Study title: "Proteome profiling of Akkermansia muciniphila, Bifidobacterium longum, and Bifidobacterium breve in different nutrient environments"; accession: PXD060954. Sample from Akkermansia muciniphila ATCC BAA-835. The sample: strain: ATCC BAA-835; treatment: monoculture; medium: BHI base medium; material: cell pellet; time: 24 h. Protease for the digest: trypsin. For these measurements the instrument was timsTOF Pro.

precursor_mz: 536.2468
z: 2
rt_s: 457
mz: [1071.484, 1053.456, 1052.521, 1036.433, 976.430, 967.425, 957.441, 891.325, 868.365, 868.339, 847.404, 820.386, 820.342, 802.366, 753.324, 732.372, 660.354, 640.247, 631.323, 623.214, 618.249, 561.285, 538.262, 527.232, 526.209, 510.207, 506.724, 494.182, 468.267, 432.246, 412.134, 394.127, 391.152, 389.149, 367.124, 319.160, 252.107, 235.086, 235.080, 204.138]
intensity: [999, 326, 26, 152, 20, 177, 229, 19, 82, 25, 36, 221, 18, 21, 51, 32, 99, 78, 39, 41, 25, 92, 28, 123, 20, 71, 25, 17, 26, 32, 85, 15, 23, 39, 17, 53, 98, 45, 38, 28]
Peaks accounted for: y2 = 204.138, b2-NH3 = 235.080, b2 = 252.107, y3 = 319.160, internal-C[Carbamidomethyl]VE = 389.149, b3-H2O = 394.127, b3 = 412.134, y4 = 432.246, b4-NH3 = 494.182, internal-HC[Carbamidomethyl]VE = 526.209, y5 = 561.285, b5-NH3 = 623.214, b5 = 640.247, y6 = 660.354, b6 = 753.324, y7-H2O = 802.366, y7 = 820.386, b7 = 868.365, y8 = 957.441, precursor = 1071.484
Best hit: NHC[Carbamidomethyl]VELDGK, 99%
Modifications: carbamidomethylation on C3; Calculated mass: 1070.4815 Da; Explained intensity: 65%; Bond coverage: 7 of 8; From protein: Type III restriction protein res subunit (Amuc_1522, B2ULF6)